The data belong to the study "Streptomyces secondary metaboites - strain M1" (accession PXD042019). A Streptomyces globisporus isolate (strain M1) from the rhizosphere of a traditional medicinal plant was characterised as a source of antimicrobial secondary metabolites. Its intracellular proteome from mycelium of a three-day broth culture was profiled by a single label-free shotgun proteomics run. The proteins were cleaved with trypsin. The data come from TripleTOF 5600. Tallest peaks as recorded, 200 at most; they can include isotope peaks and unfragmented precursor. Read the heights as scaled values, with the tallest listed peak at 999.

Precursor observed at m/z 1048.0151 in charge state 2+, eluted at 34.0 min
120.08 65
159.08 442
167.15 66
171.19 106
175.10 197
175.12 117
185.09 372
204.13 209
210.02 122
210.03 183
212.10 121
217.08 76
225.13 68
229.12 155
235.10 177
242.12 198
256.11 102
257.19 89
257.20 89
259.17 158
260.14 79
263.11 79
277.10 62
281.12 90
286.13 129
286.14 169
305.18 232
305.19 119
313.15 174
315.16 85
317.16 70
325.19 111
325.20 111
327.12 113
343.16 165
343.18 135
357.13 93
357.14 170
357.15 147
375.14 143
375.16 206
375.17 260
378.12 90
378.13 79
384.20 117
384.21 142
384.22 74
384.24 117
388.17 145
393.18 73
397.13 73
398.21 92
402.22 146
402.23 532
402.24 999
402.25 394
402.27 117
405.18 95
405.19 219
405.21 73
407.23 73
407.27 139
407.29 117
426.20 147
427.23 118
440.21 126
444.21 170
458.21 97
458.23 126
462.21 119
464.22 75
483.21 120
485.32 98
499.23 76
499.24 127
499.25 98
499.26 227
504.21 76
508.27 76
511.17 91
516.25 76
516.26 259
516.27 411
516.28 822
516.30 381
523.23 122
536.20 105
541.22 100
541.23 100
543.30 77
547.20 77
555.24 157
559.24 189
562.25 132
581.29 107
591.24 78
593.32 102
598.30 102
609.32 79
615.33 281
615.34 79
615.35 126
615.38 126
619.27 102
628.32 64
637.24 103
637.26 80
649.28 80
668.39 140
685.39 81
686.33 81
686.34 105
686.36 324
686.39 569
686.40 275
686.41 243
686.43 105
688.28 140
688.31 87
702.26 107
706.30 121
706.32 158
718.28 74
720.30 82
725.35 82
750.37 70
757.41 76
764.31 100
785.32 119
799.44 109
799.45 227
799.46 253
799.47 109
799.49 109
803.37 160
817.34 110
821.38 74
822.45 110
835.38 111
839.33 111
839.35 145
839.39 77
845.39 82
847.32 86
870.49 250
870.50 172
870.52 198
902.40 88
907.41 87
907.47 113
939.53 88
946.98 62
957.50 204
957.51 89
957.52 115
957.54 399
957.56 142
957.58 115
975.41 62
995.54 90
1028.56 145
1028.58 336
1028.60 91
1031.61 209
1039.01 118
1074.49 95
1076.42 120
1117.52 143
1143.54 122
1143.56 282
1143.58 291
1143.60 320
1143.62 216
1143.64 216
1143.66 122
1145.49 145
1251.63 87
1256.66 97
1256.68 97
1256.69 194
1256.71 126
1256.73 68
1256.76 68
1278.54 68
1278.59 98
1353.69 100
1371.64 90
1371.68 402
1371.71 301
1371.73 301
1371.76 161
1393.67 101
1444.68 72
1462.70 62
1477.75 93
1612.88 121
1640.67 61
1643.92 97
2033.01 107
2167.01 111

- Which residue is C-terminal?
  Lysine, i.e. K.

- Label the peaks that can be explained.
  305.18: y3+ | 402.24: y4+ | 516.27: y5+ | 615.35: y6+ | 686.39: y7+ | 799.46: y8+ | 870.50: y9+ | 957.54: y10+ | 1028.58: y11+ | 1143.60: y12+ | 1256.69: y13+ | 1371.71: y14+ | 686.36: y14++ | 946.98: y19++ | 462.21: b5+ | 839.35: b8+ | 384.22: y4-H2O+ | 499.26: y5-NH3+ | 939.53: y10-H2O+ | 1353.69: y14-H2O+ | 185.09: b2-H2O+ | 286.14: b3-H2O+ | 343.16: b4-H2O+ | 444.21: b5-H2O+ | 559.24: b6-H2O+ | 706.30: b7-H2O+ | 1278.54: b13-H2O+ | 1462.70: b15-H2O+ | 1039.01: precursor-H2O++ | 313.15: NPT internal | 378.13: DFD internal

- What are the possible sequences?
  TTTGTDFDLDASAIAVNPTGK - very high